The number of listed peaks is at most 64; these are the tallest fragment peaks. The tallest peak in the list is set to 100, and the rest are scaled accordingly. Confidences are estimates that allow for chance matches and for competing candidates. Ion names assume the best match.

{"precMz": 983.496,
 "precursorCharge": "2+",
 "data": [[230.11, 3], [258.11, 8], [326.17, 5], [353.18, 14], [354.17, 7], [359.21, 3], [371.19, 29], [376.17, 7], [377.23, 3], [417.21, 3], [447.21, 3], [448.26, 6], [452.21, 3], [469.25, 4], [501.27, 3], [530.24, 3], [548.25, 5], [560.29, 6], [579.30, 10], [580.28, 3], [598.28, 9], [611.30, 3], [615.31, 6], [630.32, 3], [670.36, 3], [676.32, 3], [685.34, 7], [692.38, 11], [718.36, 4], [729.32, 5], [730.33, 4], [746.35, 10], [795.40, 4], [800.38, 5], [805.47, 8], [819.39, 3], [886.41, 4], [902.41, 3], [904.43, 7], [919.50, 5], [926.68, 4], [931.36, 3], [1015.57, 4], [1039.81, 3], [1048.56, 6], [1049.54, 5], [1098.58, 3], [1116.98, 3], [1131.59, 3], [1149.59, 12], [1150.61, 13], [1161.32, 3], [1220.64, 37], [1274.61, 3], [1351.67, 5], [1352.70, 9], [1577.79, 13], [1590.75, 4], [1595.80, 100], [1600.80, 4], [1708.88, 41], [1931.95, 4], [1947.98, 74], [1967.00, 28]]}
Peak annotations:
377.23,y3 +MVK
448.26,y4 +A
579.30,y5 +M
692.38,y6 +I
805.47,y7 +I
919.50,y8 +N
1048.56,y9 +E
1149.59,y10 +T
1220.64,y11 +A
1351.67,y12 +M
1595.80,y14 +PF
1708.88,y15 +L
258.11,b2 +QE
371.19,b3 +L
615.31,b5 +PF
746.35,b6 +M
1274.61,b11
1131.59,y10-18
1577.79,y14-18
353.18,b3-18
354.17,b3-17
598.28,b5-17
729.32,b6-17
230.11,a2
718.36,a6
376.17,internal PFM
447.21,internal PFMA
548.25,internal PFMAT
Proposed sequence: QELPFMATENIIMAMVK [99%]
Formula: C87H144N20O25S3; Matched intensity: 60%; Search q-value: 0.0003; Species: Mus musculus; Observed mass: 1964.977 Da

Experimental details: The sample was prepared from Mus musculus. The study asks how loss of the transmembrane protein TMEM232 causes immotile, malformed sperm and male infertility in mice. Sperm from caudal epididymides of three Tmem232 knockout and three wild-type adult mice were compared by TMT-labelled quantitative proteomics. Sample details: material: sperm from caudal epididymis; time: 8 weeks old; multiplexed genotypes: Tmem232 knockout and wild type. Digestion enzyme: trypsin. Instrument of acquisition: timsTOF Pro. Where isotope peaks gave a fragment's charge, it was converted to its singly charged m/z.